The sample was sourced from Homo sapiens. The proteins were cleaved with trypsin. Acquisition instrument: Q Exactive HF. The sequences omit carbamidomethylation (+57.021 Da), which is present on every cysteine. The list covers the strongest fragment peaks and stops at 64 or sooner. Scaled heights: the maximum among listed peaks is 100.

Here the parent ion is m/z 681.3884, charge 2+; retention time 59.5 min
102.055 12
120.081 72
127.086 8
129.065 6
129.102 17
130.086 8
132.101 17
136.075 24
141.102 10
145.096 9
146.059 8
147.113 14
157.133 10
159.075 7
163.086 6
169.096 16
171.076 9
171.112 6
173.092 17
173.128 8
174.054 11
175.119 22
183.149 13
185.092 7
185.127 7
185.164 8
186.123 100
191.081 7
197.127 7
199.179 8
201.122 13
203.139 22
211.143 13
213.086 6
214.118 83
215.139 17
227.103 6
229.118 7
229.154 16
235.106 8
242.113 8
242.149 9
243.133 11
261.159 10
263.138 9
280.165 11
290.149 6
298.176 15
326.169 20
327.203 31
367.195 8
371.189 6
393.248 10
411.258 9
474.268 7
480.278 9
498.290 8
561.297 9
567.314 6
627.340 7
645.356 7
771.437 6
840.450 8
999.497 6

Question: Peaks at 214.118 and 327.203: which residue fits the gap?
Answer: Observed 113.085, residue mass 113.084, matched to leucine or isoleucine (L/I).

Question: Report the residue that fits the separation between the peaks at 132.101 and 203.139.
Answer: Observed 71.038, residue mass 71.037, matched to alanine (A).

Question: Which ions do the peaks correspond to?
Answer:
132.10	y1 +L
203.14	y2 +A
214.12	b2 +NV
327.20	b3 +I
474.27	b4 +F
561.30	b5 +S
771.44	b7 +PL
185.13	y2-H2O
840.45	b8-H2O
186.12	a2
280.17	internal-SPL-H2O
298.18	internal-SPL
411.26	internal-PLSI
498.29	internal-PLSIS
120.08	Imm-F

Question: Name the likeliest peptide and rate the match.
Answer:
  NVIFSPLSISTAL - 0.99

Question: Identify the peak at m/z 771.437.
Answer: The identity of the m/z 771.437 peak is b7: the first 7 residues (NVIFSPL), charge 1+.

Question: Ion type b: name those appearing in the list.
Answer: b2, b3, b4, b5 and b7.